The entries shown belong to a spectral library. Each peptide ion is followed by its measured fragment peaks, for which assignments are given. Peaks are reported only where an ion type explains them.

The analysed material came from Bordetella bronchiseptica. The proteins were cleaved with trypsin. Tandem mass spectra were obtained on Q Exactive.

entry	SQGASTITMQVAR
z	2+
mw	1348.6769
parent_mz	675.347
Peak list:
101.071  0.174 immonium Q
129.066  0.144 internal GA
158.093  0.090 y1-NH3
175.119  0.449 y1
186.088  0.082 internal QG
198.088  0.077 b2-H2O
199.071  0.169 b2-NH3
216.098  0.692 b2
246.156  0.122 y2
256.093  0.173 b3-NH3
273.120  0.622 b3
316.161  0.078 a4
327.128  0.116 b4-NH3
344.155  0.089 b4
345.225  0.103 y3
473.283  0.161 y4
604.322  0.178 y5
705.370  0.680 y6
818.454  0.397 y7
919.505  0.328 y8
1006.537  0.703 y9
1077.571  0.153 y10
1134.593  1.000 y11
Conf.: 0.99

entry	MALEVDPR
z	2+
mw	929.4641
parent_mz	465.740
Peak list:
104.053  0.160 immonium M
112.087  0.032 immonium R-NH3
157.133  0.051 internal AL-CO
158.093  0.035 y1-NH3
175.090  0.177 a2
175.119  0.262 y1
185.128  0.036 internal AL
203.085  0.118 b2
215.140  0.056 internal LE-CO
243.134  0.052 internal LE
254.161  0.030 y2-H2O
255.145  0.080 y2-NH3
272.172  1.000 y2
316.168  0.035 b3
615.309  0.041 y5
728.394  0.035 y6
799.432  0.031 y7
Conf.: 0.99

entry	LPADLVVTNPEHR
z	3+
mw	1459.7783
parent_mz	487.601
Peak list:
110.072  0.476 immonium H
141.103  0.277 internal PA-CO
169.097  0.118 internal PA
175.119  0.593 y1
183.149  0.230 a2
201.123  0.140 internal VT
211.144  0.104 b2
216.097  0.107 internal TN
229.118  0.120 internal DL
269.639  0.180 y4 2+
284.124  0.840 internal PAD
295.153  0.111 y2-NH3
300.155  0.161 internal ADL
312.178  0.689 y2
369.213  0.279 a4
397.209  0.686 b4
423.212  0.118 y3-H2O
441.220  0.155 y3
482.296  0.120 a5
496.278  0.400 internal PADLV
510.291  0.189 b5
538.274  1.000 y4
581.364  0.120 a6
609.361  0.183 b6
652.319  0.265 y5
753.364  0.389 y6
852.436  0.323 y7
951.499  0.102 y8
Conf.: 0.99